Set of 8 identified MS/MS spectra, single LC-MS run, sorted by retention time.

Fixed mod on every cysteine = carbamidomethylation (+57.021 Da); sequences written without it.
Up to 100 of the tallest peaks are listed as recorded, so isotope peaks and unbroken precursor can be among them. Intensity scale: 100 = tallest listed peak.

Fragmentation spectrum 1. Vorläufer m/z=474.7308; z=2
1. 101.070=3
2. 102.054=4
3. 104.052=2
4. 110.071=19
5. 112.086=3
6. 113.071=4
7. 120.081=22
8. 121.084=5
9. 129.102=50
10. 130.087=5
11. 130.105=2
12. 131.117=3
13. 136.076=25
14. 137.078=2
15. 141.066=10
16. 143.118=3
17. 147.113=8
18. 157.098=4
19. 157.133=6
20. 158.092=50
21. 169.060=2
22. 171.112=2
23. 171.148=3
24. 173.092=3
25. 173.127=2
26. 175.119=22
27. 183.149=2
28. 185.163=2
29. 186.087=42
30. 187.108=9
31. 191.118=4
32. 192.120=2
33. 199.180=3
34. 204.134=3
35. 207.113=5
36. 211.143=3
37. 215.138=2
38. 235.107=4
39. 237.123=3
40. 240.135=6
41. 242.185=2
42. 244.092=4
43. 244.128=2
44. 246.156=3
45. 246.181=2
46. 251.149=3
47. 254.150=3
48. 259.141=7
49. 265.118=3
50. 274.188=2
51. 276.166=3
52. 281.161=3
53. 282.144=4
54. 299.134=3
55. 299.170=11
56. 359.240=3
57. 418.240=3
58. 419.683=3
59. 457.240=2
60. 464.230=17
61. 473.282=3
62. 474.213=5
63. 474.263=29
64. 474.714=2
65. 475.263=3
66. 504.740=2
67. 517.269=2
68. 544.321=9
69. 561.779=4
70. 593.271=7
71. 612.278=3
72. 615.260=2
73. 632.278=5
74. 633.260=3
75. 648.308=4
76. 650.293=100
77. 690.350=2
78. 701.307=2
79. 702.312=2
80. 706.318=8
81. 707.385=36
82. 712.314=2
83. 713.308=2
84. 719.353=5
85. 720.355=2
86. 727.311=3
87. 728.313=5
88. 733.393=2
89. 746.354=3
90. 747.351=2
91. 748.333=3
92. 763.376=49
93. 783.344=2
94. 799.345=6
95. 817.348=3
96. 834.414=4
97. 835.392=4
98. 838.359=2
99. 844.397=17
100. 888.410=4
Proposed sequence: NAIGEGMTR
Conf.: 99%
Identified fragments:
- 650.293: y6
- 158.092: a2
- 763.376: y7
- 186.087: b2
- 175.119: y1
- 464.230: y4
- 299.170: b3
- 593.271: y5
- 259.141: y2-NH3
- 632.278: y6-H2O
- 834.414: y8
- 282.144: b3-NH3
- 244.092: internal-GEG
- 102.054: imm(E)
- 633.260: y6-NH3
- 281.161: b3-H2O
- 746.354: y7-NH3
- 112.086: imm(R-NH3)
- 276.166: y2
- 143.118: internal-IG-CO
- 171.112: internal-IG
- 169.060: b2-NH3
- 747.351: y7-NH3 M+1
- 104.052: imm(M)

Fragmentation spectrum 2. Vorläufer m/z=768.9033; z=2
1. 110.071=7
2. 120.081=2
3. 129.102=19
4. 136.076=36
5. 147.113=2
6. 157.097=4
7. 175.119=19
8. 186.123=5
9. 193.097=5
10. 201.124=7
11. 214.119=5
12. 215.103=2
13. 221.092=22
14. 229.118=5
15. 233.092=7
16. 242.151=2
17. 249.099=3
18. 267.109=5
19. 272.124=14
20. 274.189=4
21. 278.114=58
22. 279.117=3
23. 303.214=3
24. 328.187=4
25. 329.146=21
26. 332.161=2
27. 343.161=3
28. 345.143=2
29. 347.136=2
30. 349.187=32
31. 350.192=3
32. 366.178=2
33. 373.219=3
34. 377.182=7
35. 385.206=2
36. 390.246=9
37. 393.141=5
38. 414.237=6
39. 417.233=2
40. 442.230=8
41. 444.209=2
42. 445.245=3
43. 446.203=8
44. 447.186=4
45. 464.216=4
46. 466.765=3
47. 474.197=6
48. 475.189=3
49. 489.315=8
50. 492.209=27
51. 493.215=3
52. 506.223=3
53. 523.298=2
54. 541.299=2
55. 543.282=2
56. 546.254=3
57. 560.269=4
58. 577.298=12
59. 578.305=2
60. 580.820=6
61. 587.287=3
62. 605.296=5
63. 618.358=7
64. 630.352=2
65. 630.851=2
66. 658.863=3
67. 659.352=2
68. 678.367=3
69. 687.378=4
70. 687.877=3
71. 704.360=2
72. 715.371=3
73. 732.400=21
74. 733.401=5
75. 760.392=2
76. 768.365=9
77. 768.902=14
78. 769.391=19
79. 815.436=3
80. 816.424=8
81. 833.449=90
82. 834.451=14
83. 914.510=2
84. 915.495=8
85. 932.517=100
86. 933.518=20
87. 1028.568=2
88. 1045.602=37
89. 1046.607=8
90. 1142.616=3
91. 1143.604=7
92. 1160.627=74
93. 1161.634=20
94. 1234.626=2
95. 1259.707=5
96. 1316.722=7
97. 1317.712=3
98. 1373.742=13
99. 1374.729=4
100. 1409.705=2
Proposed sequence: YGGVDIVTNEVSKR
Conf.: 99%
Identified fragments:
- 932.517: y8
- 833.449: y7
- 1160.627: y10
- 278.114: b3
- 1045.602: y9
- 136.076: imm(Y)
- 349.187: a4
- 492.209: b5
- 221.092: b2
- 329.146: internal-GGVD
- 732.400: y6
- 933.518: y8 M+1
- 1161.634: y10 M+1
- 175.119: y1
- 129.102: internal-GV-CO
- 834.451: y7 M+1
- 768.902: parent^2
- 272.124: internal-GVD
- 1373.742: y13
- 577.298: a6
- 390.246: y3
- 489.315: y4
- 1046.607: y9 M+1
- 915.495: y8-NH3
- 816.424: y7-NH3
- 1143.604: y10-NH3
- 618.358: y5
- 1316.722: y12
- 201.124: internal-VT
- 377.182: b4
- 474.197: b5-H2O
- 580.820: y10^2
- 605.296: b6
- 214.119: internal-GGV
- 229.118: internal-DI
- 733.401: y6 M+1
- 193.097: a2
- 1259.707: y11
- 687.378: y13^2
- 328.187: internal-VDI
- 157.097: internal-GV
- 464.216: a5
- 493.215: b5 M+1
- 815.436: y7-H2O
- 343.161: internal-NEV
- 350.192: a4 M+1
- 1142.616: y10-H2O
- 303.214: y2
- 279.117: b3 M+1
- 678.367: y13-H2O^2
- 715.371: y6-NH3
- 658.863: y12^2
- 687.877: y13^2 M+1
- 466.765: y8^2
- 373.219: y3-NH3
- 587.287: b6-H2O
- 444.209: internal-VTNE
- 760.392: parent-NH3^2
- 215.103: internal-VD
- 704.360: b7
- 578.305: a6 M+1
- 630.851: y11^2 M+1
- 1028.568: y9-NH3
- 345.143: internal-TNE
- 914.510: y8-H2O
- 630.352: y11^2
- 385.206: internal-GVDI

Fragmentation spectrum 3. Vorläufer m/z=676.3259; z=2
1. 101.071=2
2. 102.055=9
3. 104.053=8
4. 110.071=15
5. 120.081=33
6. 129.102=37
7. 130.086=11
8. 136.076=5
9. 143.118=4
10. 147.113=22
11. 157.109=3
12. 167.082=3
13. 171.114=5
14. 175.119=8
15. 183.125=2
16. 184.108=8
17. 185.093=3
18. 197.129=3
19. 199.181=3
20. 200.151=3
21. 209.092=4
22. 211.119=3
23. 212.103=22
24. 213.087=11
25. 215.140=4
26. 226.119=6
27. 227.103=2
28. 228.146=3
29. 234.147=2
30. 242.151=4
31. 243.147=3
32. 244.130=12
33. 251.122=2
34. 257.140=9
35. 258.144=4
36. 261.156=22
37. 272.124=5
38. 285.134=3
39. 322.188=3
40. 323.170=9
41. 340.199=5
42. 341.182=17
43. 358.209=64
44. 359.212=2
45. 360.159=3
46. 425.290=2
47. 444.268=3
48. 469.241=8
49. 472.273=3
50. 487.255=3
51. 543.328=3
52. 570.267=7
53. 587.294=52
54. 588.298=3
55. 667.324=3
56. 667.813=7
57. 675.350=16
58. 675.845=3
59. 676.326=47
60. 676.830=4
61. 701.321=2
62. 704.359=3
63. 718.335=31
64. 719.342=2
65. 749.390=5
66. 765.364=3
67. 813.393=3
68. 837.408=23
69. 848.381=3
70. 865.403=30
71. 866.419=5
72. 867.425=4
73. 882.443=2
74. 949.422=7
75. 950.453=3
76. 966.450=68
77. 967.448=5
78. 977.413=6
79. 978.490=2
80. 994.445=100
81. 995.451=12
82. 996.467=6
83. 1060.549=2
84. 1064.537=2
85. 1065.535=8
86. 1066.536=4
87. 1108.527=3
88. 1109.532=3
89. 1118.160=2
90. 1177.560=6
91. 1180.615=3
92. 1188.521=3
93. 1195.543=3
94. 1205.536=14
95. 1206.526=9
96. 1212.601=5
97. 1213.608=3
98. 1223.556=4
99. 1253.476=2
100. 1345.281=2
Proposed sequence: RAPFDMFEPNK
Conf.: 99%
Identified fragments:
- 994.445: b8
- 966.450: a8
- 358.209: y3
- 587.294: b5
- 676.326: parent^2
- 129.102: y1-H2O
- 120.081: imm(F)
- 718.335: b6
- 865.403: b7
- 837.408: a7
- 147.113: y1
- 212.103: internal-PN
- 261.156: y2
- 341.182: y3-NH3
- 1205.536: b10
- 995.451: b8 M+1
- 244.130: y2-NH3
- 130.086: y1-NH3
- 102.055: imm(E)
- 104.053: imm(M)
- 469.241: y4-H2O
- 184.108: internal-PN-CO
- 667.813: parent-NH3^2
- 570.267: b5-NH3
- 977.413: b8-NH3
- 967.448: a8 M+1
- 340.199: y3-H2O
- 676.830: parent^2 M+1
- 209.092: internal-EP-H2O
- 211.119: b2-NH3
- 765.364: y6
- 1188.521: b10-NH3
- 228.146: b2
- 667.324: parent-H2O^2
- 588.298: b5 M+1
- 243.147: y2-H2O
- 200.151: a2
- 1195.543: y10
- 848.381: b7-NH3
- 487.255: y4
- 719.342: b6 M+1
- 227.103: internal-EP
- 359.212: y3 M+1

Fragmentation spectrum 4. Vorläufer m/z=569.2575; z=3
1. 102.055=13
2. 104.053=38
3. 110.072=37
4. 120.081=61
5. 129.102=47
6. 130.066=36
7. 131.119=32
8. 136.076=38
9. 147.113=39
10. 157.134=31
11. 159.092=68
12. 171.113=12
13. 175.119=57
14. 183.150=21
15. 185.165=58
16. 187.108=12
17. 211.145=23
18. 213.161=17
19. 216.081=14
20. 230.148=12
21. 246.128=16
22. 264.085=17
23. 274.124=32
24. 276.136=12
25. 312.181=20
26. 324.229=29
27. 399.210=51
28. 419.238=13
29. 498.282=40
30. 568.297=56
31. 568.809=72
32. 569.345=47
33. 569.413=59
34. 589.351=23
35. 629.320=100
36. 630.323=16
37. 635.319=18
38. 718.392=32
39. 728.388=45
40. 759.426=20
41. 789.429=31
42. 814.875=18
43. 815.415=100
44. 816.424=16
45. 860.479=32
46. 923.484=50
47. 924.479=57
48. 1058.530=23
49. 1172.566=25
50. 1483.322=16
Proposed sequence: LCMENGWSVMVSHR
Conf.: 99%
Identified fragments:
- 815.415: y7
- 629.320: y5
- 159.092: imm(W)
- 175.119: y1
- 399.210: y3
- 728.388: y6
- 498.282: y4
- 104.053: imm(M)
- 110.072: imm(H)
- 274.124: b2
- 1172.566: y10
- 1058.530: y9
- 312.181: y2
- 246.128: a2
- 816.424: y7 M+1
- 630.323: y5 M+1
- 102.055: imm(E)
- 187.108: internal-SV

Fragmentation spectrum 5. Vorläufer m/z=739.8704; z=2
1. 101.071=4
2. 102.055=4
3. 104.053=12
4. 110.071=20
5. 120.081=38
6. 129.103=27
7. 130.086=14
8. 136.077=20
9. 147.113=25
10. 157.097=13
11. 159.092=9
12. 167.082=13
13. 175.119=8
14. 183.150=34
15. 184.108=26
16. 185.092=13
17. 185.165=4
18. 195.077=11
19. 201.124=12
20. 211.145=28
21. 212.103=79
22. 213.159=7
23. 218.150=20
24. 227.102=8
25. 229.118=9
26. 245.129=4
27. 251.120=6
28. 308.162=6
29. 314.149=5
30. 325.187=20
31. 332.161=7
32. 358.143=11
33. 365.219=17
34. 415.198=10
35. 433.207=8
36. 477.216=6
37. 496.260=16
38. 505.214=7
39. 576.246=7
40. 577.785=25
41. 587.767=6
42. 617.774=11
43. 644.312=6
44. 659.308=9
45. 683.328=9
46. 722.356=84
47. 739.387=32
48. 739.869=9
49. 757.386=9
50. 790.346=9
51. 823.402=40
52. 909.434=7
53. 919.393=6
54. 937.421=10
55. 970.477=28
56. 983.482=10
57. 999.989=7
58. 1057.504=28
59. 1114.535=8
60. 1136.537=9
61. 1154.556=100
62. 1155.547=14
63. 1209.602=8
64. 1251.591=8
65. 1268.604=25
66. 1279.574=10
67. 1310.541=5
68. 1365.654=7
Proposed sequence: LPNPSFTPEMFAK
Conf.: 99%
Identified fragments:
- 1154.556: y10
- 722.356: y6
- 212.103: internal-PN
- 823.402: y7
- 120.081: imm(F)
- 183.150: a2
- 970.477: y8
- 211.145: b2
- 1057.504: y9
- 129.103: y1-H2O
- 184.108: internal-PN-CO
- 577.785: y10^2
- 1268.604: y11
- 147.113: y1
- 325.187: b3
- 218.150: y2
- 365.219: y3
- 496.260: y4
- 130.086: y1-NH3
- 167.082: internal-PS-H2O
- 157.097: internal-PS-CO
- 185.092: internal-PS
- 104.053: imm(M)
- 201.124: y2-NH3
- 358.143: internal-PEM
- 983.482: b9
- 659.308: internal-PSFTPE
- 1136.537: y10-H2O
- 683.328: y12^2
- 739.869: parent^2
- 757.386: b7
- 433.207: internal-PSFT
- 1114.535: b10
- 227.102: internal-PE
- 576.246: internal-PEMFA
- 332.161: internal-PSF
- 505.214: internal-PEMF
- 1365.654: y12
- 308.162: b3-NH3
- 314.149: internal-PSF-H2O
- 102.055: imm(E)

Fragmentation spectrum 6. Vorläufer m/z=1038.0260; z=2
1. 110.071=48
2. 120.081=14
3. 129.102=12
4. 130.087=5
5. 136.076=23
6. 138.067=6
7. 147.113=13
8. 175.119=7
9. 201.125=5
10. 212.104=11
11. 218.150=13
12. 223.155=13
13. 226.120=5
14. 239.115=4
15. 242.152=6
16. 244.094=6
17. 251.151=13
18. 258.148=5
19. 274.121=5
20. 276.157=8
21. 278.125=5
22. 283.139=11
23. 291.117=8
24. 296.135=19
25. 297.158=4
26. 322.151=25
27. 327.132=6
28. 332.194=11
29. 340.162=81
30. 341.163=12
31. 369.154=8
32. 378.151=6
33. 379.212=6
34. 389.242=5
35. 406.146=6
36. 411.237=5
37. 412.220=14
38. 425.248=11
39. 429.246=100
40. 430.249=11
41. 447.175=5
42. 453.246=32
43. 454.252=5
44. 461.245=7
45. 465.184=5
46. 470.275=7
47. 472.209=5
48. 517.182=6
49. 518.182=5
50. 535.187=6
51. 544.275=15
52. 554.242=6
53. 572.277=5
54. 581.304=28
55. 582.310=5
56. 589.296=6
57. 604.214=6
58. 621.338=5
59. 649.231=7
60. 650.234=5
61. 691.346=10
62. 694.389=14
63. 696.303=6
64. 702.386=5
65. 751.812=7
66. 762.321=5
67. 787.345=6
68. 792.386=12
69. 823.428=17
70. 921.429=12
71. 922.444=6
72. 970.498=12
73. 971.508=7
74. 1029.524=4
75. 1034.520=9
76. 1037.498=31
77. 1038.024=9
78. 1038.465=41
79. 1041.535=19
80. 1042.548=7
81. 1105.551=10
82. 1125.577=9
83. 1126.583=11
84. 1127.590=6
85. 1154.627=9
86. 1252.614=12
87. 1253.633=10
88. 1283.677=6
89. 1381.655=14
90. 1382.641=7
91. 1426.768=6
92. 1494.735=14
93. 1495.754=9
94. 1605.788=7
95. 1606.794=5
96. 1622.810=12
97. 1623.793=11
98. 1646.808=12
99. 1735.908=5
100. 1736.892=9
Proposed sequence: TTHIQLEFAIETFDPNAK
Conf.: 99%
Identified fragments:
- 429.246: y4
- 340.162: b3
- 110.071: imm(H)
- 453.246: b4
- 581.304: b5
- 322.151: b3-H2O
- 1041.535: b9
- 823.428: b7
- 544.275: y5
- 120.081: imm(F)
- 694.389: b6
- 1381.655: y12
- 412.220: y4-NH3
- 1494.735: y13
- 223.155: internal-HI-CO
- 218.150: y2
- 251.151: internal-HI
- 147.113: y1
- 921.429: y8
- 1646.808: b14
- 1622.810: y14
- 792.386: y7
- 341.163: b3 M+1
- 1252.614: y11
- 129.102: y1-H2O
- 970.498: b8
- 283.139: internal-PNA
- 212.104: internal-PN
- 425.248: a4
- 430.249: y4 M+1
- 332.194: y3
- 1105.551: y10
- 691.346: y6
- 1154.627: b10
- 1038.024: parent^2
- 1034.520: y9
- 1605.788: y14-NH3
- 971.508: b8 M+1
- 327.132: internal-DPN
- 1283.677: b11
- 379.212: internal-HIQ
- 242.152: internal-IQ
- 411.237: y4-H2O
- 454.252: b4 M+1
- 582.310: b5 M+1
- 201.125: y2-NH3
- 1606.794: y14-NH3 M+1
- 1735.908: y15
- 130.087: y1-NH3
- 239.115: internal-TH
- 1029.524: parent-NH3^2

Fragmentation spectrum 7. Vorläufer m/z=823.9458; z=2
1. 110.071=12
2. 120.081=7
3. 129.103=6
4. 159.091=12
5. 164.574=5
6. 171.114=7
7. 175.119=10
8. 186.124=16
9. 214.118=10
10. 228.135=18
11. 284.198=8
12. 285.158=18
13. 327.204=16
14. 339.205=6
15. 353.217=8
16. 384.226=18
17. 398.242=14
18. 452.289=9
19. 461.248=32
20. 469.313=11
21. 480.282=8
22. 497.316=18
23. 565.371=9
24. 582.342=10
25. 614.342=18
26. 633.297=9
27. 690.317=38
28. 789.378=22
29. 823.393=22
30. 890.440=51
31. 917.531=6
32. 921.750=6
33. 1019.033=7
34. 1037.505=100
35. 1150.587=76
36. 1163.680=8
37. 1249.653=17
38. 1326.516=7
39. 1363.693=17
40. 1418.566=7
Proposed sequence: LGVNILFTVGGDGTQR
Conf.: 99%
Identified fragments:
- 1037.505: y10
- 1150.587: y11
- 890.440: y9
- 690.317: y7
- 461.248: y4
- 789.378: y8
- 228.135: internal-NI
- 384.226: b4
- 497.316: b5
- 327.204: internal-VNI
- 186.124: internal-VN-CO
- 469.313: a5
- 214.118: internal-VN
- 175.119: y1
- 633.297: y6
- 480.282: b5-NH3
- 120.081: imm(F)
- 171.114: b2

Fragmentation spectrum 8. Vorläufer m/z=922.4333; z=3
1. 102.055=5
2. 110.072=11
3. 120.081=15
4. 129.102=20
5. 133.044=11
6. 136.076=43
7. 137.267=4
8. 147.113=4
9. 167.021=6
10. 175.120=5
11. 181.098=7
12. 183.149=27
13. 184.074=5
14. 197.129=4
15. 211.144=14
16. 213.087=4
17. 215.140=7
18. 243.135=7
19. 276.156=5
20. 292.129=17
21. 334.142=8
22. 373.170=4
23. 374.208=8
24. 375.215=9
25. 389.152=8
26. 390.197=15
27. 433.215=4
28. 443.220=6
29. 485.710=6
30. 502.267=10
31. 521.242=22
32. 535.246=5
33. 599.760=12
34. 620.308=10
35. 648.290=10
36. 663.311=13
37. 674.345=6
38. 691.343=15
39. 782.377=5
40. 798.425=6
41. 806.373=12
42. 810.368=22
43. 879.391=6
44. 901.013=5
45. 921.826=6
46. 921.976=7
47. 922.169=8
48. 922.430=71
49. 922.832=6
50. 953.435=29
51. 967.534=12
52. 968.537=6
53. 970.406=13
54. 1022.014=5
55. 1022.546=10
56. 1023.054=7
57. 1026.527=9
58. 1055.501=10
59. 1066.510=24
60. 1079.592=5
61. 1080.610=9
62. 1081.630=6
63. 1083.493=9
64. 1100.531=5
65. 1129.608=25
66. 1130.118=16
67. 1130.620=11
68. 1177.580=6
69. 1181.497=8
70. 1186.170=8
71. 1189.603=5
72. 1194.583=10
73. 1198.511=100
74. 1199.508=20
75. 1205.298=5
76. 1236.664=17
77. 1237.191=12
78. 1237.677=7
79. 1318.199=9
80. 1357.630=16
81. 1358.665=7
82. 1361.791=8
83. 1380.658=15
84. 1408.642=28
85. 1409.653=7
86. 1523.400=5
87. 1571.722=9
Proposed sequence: RAFCQFCLDPIYQIFDAVMNEK
Conf.: 99%
Identified fragments:
- 1198.511: b9
- 922.430: parent^3
- 136.076: imm(Y)
- 953.435: y8
- 1408.642: b11
- 183.149: internal-PI-CO
- 1066.510: y9
- 521.242: y4
- 810.368: b6
- 129.102: y1-H2O
- 1199.508: b9 M+1
- 292.129: internal-YQ
- 1357.630: y11
- 1380.658: a11
- 390.197: y3
- 120.081: imm(F)
- 691.343: y6
- 211.144: internal-PI
- 663.311: b5
- 970.406: b7
- 599.760: b9^2
- 806.373: y7
- 133.044: imm(C(cam))
- 620.308: y5
- 648.290: b10^2
- 1194.583: y10
- 502.267: internal-PIYQ
- 375.215: b3
- 1571.722: b12
- 1083.493: b8
- 389.152: internal-CLD
- 374.208: internal-PIY
- 334.142: internal-FDA
- 1181.497: b9-NH3
- 1409.653: b11 M+1
- 1177.580: y10-NH3
- 485.710: b7^2
- 782.377: a6
- 276.156: y2
- 102.055: imm(E)
- 535.246: b4
- 213.087: internal-DP
- 373.170: y3-NH3
- 147.113: y1

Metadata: Proteomic analysis of the trypanosomatid Blastocrithidia nonstop (strain p57), which uses an unusual genetic code, was carried out to confirm that in-frame stop codons are translated. there are no comparison groups. Sample details: organism: Blastocrithidia nonstop; strain: p57; material: cells; extract: tryptic peptides (FASP). Proteins were subjected to digestion with trypsin. The spectra come from LTQ Orbitrap Elite, and fragmentation was by HCD.